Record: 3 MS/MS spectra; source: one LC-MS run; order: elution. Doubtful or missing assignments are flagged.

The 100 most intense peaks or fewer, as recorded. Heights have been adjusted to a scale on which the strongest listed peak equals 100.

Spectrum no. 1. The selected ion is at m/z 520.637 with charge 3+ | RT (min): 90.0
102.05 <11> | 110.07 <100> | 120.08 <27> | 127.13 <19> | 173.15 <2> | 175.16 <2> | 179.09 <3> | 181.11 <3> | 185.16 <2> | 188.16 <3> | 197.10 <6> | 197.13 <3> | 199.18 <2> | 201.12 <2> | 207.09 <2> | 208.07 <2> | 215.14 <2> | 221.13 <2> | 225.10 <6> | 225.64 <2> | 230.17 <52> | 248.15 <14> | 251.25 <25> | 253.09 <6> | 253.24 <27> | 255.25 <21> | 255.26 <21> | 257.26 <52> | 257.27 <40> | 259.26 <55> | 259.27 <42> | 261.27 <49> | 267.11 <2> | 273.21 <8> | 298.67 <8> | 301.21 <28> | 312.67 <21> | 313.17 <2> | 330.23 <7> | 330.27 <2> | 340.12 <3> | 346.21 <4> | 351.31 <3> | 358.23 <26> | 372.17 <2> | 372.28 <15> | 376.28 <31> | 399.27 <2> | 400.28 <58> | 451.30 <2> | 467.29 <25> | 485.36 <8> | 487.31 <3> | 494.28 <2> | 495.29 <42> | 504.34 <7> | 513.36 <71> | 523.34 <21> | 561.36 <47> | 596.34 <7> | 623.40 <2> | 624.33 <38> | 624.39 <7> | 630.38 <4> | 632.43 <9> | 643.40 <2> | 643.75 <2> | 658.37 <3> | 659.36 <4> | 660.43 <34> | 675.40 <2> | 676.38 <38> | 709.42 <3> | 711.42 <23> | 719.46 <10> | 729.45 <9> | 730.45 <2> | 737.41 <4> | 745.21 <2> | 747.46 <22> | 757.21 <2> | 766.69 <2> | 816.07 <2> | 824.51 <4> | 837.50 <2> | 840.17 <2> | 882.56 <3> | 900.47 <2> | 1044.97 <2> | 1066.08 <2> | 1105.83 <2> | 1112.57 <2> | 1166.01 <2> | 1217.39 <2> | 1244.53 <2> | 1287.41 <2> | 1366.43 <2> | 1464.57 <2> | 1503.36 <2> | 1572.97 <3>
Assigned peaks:
110.07,H immonium
513.36,b3
400.28,b2
230.17,whole tag
561.36,y3
676.38,y4
660.43,b4
376.28,y1
301.21,b1
120.08,F immonium
747.46,b5
127.13,reporter ion
372.28,a2
719.46,a5
632.43,a4
729.45,b5-H2O
273.21,a1
485.36,a3
504.34,y2
659.36,y4-NH3
658.37,y4-H2O
340.12,internal-SHN(deam)
487.31,y2-NH3
730.45,b5-H2O isotope
372.17,internal-FSH
Sequence: (tmt)-AVLFSHN(deam)GQK(tmt)
Probability: 90%
Other candidates: none found
Stretches of unproven order: none

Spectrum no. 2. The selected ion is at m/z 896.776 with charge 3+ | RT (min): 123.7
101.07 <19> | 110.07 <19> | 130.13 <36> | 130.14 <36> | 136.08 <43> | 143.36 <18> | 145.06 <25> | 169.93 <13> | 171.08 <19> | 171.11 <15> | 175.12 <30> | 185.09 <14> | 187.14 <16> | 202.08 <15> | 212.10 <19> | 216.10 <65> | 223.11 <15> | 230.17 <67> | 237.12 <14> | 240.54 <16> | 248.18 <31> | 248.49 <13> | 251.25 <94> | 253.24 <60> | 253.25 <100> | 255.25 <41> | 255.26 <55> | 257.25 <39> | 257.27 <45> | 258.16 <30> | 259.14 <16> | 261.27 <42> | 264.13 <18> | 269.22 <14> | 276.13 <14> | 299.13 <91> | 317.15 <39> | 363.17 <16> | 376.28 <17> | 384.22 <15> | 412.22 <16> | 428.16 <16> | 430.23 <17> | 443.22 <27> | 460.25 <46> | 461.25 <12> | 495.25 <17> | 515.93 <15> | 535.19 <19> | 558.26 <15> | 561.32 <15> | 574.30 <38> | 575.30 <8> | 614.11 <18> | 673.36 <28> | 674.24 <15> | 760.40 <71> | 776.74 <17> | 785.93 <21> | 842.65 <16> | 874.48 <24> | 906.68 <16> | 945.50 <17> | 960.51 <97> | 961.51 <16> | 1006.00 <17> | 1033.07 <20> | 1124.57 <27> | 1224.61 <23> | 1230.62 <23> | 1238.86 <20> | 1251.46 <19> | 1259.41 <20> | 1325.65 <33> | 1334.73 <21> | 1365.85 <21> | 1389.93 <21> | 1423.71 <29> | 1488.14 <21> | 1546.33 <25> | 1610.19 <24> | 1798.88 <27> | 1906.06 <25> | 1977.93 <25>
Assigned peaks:
960.51,y9
299.13,b4-H2O
760.40,y7
216.10,b3
460.25,y4
136.08,Y immonium
317.15,b4
574.30,y5
130.13,reporter ion
130.14,reporter ion
258.16,y2-H2O
175.12,y1
673.36,y6
443.22,y4-NH3
145.06,b2
1224.61,y11
101.07,Q immonium
430.23,b5
363.17,internal-SQF
259.14,y2-NH3
412.22,b5-H2O
961.51,y9 isotope
461.25,y4 isotope
575.30,y5 isotope
Sequence: SGATITSQFQSASPTTYSLSVNPSTR
Probability: 90%
Other candidates: none found
Stretches of unproven order: S1-G2, T6-T15, T16-Y17, S18-L19, P23-T25

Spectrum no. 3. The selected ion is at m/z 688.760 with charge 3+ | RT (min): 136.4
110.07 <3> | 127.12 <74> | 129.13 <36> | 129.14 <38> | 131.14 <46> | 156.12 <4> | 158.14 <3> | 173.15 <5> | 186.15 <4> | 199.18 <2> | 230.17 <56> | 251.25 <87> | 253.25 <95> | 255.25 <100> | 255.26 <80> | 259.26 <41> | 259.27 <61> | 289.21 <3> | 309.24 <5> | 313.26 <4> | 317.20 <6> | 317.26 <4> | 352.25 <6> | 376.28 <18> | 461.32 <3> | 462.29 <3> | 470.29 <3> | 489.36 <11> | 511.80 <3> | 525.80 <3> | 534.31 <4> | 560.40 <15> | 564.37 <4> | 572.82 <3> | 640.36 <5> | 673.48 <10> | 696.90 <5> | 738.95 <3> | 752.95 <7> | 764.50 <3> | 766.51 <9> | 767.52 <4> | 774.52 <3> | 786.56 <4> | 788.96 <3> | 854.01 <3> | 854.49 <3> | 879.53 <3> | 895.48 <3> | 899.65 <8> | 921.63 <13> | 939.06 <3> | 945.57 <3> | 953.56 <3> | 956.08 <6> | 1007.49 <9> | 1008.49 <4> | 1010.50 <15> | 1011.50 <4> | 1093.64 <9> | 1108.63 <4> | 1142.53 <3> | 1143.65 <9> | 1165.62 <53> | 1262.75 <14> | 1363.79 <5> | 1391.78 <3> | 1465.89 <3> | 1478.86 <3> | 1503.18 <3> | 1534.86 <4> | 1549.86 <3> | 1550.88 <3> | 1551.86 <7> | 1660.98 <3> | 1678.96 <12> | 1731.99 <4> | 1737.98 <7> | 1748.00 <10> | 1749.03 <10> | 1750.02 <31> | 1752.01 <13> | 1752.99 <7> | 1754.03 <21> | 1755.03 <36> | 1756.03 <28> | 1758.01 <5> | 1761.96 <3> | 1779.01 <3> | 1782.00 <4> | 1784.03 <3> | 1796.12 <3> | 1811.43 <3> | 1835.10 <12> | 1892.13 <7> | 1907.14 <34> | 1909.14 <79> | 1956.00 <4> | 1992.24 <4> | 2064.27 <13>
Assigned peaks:
127.12,reporter ion
230.17,whole tag
1165.62,b6
131.14,reporter ion
129.14,reporter ion
129.13,reporter ion
376.28,y1
560.40,y3
1262.75,y9
2064.27,parent
489.36,y2
673.48,y4
899.65,y6
752.95,b9++
317.20,b1
1363.79,a8
786.56,y5
525.80,b5++
774.52,a3
289.21,a1
1391.78,b8
Sequence: (tmt)-SQK(tmt)PEDLILALK(tmt) + a sodium ion in place of a proton (+21.982 Da) (site open)
Probability: 40%
Other candidates: none of these - 60%

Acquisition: The sample analysed here came from Mytilus galloprovincialis. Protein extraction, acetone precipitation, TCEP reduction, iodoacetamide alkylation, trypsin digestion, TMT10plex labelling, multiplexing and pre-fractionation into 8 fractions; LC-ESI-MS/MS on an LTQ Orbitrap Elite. Conditions of this sample: material: oocytes; multiplexed conditions: seawater control, DMSO 1.5 M, ethylene glycol 1.5 M, each cryoprotectant with flash freezing or monitored slow freezing; fraction: 6. Proteins were proteolysed with trypsin. The instrument was LTQ Orbitrap Elite.